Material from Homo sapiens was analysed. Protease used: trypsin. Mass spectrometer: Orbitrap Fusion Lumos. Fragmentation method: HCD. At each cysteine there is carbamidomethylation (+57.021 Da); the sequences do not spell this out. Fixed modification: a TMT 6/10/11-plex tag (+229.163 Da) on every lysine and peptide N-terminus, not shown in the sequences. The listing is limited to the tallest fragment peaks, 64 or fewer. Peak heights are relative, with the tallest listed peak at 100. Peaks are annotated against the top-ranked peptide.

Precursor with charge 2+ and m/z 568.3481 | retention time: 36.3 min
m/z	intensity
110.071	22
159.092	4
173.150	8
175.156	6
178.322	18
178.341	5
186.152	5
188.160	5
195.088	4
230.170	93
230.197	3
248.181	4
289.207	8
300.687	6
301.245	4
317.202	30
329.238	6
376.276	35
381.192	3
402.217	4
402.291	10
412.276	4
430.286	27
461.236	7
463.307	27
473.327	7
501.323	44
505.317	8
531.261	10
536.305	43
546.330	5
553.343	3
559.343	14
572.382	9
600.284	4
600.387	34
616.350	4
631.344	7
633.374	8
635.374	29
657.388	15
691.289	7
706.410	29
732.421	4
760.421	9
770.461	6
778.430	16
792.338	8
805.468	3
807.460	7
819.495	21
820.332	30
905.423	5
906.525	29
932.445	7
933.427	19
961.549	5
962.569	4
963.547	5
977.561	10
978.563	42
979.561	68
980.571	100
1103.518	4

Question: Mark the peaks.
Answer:
376.276	y1 +K
635.374	y4 +AMG
706.410	y5 +A
807.460	y6 +T
329.238	b1 +V
430.286	b2 +T
501.323	b3 +A
760.421	b6 +AMG
546.330	y3-H2O
412.276	b2-H2O
301.245	a1
402.291	a2
473.327	a3
559.343	prec-H2O++
230.170	tag ion

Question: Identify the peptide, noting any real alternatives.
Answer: VTAAMGK - 95%

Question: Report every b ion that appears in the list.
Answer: b1, b2, b3 and b6.

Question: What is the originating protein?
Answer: Large ribosomal subunit protein eL27 (RPL27, P61353), residues 53 to 59.